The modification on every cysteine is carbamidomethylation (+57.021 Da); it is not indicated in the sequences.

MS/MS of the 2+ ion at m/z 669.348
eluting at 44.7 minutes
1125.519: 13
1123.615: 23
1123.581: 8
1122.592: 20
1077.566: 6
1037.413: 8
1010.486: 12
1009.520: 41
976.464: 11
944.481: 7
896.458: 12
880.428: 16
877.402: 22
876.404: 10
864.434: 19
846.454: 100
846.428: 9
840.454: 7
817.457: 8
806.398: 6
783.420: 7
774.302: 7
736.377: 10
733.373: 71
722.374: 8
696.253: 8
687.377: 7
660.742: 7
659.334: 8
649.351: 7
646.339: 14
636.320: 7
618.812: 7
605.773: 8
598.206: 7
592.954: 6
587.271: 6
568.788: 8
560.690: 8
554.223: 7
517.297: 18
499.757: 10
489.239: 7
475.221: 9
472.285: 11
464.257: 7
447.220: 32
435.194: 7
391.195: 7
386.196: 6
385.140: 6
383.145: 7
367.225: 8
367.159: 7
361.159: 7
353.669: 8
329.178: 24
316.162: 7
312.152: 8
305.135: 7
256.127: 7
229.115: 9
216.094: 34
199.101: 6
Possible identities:
* TNLYISEAEGLK | firm, 99%
PTMs: none
Theoretical neutral mass: 1336.6874 Da
Bond coverage: 6 of 11
Protein match: Sortilin-related receptor (SORL1, Q92673)
Protein positions: 370-381
Species: Homo sapiens
Observed mass: 1336.681 Da
Fragment matches:
- 216.094: b2
- 312.152: b3-NH3
- 329.178: b3
- 391.195: int(NLY)
- 475.221: b4-NH3
- 517.297: y5
- 646.339: y6
- 733.373: y7
- 846.454: y8
- 1009.520: y9
- 1122.592: y10

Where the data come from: Sample species: Homo sapiens. Conditions of this sample: material: esophagogastric junction tissue. Enzyme used for proteolysis: trypsin. For these measurements the instrument was autoflex.